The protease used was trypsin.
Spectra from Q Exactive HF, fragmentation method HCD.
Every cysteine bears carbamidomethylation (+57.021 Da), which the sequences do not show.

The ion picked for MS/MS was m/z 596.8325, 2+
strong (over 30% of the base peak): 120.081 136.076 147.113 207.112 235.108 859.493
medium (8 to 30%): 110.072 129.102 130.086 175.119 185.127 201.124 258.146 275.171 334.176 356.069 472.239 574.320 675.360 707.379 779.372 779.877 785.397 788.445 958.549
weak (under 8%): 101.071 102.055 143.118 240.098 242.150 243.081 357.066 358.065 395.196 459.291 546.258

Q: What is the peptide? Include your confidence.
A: YAVALTDALQK
Posterior probability: 0.99
Alternative assignments: none

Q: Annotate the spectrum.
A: {"101.07": "Q immonium", "129.10": "y1-H2O+", "130.09": "y1-NH3+", "136.08": "Y immonium", "147.11": "y1+", "185.13": "AL internal", "207.11": "a2+", "235.11": "b2+", "242.15": "LQ internal", "258.15": "y2-NH3+", "275.17": "y2+", "334.18": "b3+", "459.29": "y4+", "574.32": "y5+", "675.36": "y6+", "788.45": "y7+", "859.49": "y8+", "958.55": "y9+"}

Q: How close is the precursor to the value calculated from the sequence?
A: The m/z should be 596.8322 in theory, so the error is +0.4 ppm.